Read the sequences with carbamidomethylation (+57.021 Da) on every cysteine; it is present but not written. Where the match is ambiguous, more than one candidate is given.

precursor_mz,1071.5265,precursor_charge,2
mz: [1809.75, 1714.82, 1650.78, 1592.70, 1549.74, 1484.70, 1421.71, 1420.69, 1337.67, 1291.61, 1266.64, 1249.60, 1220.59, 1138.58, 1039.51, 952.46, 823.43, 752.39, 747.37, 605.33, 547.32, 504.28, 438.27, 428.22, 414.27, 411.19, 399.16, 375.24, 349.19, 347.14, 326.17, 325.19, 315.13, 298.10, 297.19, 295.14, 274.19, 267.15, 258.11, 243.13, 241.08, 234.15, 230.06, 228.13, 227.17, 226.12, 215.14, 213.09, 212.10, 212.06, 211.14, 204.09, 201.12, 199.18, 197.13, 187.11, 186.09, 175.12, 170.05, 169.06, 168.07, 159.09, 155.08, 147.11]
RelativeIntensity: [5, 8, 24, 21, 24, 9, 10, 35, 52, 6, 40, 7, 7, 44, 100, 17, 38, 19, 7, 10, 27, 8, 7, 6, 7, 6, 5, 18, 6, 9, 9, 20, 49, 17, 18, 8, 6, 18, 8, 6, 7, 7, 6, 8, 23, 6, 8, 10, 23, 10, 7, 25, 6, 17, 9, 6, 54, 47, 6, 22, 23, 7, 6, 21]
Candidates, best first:
* GQELTEM[Oxidation]AQVSEAFTETVR	probable, 90%
Elemental formula: C89H144N24O35S; Theoretical neutral mass: 2140.9947 Da; Share of listed intensity explained: 57%; Bond coverage: 15 of 18; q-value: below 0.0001; From protein: Alpha-2-macroglobulin (A2M, A0ABI7YCN6); Location: 706-724; Organism: Felis catus; Observed mass: 2141.038 Da
Interpreted peaks: [(169.06, "b(2)-17"), (175.12, "y(1)"), (186.09, "b(2)"), (187.11, "VS internal"), (197.13, "LT-18 internal"), (201.12, "TV internal"), (215.14, "LT internal"), (228.13, "QV internal"), (243.13, "EL internal"), (258.11, "QE internal"), (274.19, "y(2)"), (298.10, "b(3)-17"), (315.13, "b(3)"), (347.14, "M[Oxidation]AQ internal"), (375.24, "y(3)"), (428.22, "b(4)"), (504.28, "y(4)"), (605.33, "y(5)"), (752.39, "y(6)"), (823.43, "y(7)"), (1039.51, "y(9)"), (1138.58, "y(10)"), (1249.60, "y(11)-17"), (1266.64, "y(11)"), (1337.67, "y(12)"), (1484.70, "y(13)"), (1549.74, "y(14)-64")]

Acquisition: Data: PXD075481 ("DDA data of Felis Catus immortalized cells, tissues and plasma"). Source species: Felis catus. Sample conditions: material: brain tissue; health: healthy. Proteins were proteolysed with trypsin. Setup: Q Exactive HF, HCD.